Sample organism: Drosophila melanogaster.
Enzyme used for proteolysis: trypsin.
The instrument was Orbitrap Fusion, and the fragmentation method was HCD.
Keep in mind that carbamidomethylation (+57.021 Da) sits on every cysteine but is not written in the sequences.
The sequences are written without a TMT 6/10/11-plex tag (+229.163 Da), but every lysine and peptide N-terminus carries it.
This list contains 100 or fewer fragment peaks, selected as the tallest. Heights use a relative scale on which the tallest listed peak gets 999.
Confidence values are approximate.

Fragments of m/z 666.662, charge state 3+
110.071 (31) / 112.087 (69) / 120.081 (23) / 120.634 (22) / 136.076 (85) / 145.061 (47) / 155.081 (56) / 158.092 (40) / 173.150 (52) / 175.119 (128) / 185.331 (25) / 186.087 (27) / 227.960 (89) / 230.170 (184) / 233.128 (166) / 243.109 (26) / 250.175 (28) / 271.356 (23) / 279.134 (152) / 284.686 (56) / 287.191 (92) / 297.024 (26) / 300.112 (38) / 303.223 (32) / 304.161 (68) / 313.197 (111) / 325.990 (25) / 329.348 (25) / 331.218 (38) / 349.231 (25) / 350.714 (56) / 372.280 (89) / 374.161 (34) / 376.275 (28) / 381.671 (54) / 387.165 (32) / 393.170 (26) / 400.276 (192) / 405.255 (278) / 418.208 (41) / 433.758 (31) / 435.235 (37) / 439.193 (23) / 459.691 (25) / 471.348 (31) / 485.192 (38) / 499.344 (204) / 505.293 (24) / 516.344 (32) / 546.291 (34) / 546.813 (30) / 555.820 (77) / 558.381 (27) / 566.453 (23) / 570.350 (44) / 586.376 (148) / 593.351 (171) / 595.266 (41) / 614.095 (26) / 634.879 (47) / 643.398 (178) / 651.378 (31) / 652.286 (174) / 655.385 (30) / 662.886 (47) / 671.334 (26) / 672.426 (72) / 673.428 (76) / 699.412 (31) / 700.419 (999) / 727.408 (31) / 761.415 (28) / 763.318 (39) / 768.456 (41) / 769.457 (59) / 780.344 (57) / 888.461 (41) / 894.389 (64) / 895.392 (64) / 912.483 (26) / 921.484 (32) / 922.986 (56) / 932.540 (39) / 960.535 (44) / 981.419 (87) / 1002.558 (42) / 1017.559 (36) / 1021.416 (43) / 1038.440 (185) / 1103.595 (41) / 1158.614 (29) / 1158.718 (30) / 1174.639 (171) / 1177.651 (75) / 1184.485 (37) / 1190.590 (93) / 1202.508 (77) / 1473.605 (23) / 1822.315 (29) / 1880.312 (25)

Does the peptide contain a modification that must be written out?
No modifications to list.

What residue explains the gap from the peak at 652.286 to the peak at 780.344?
Spacing 128.058 -> glutamine (Q), residue mass 128.059.

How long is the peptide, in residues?
Residues: 17.

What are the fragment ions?
- immonium R-NH3, 112.087
- immonium Y, 136.076
- SG internal, 145.061
- GP internal, 155.081
- QG-CO internal, 158.092
- QG internal, 186.087
- whole tag, 230.170
- NQ internal, 243.109
- y2, 279.134
- b1, 287.191
- a2, 372.280
- GCR internal, 374.161
- GSNQ internal, 387.165
- b2, 400.276
- y3-NH3, 418.208
- y3, 435.235
- a3, 471.348
- b3, 499.344
- a4, 558.381
- b4, 586.376
- y4, 595.266
- b5, 643.398
- y5, 652.286
- a6, 672.426
- b6, 700.419
- y6-NH3, 763.318
- y6, 780.344
- y7, 894.389
- y7 isotope, 895.392
- a8, 932.540
- b8, 960.535
- y8, 981.419
- b9, 1017.559
- y9-NH3, 1021.416
- y9, 1038.440
- y10-NH3, 1184.485

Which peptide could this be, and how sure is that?
GIVSGGPYGSNQGCRPY
P(correct): 0.99

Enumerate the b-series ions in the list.
b1, b2, b3, b4, b5, b6, b8 and b9.

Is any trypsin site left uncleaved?
No site was missed.

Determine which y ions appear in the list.
y2, y3, y4, y5, y6, y7, y8 and y9.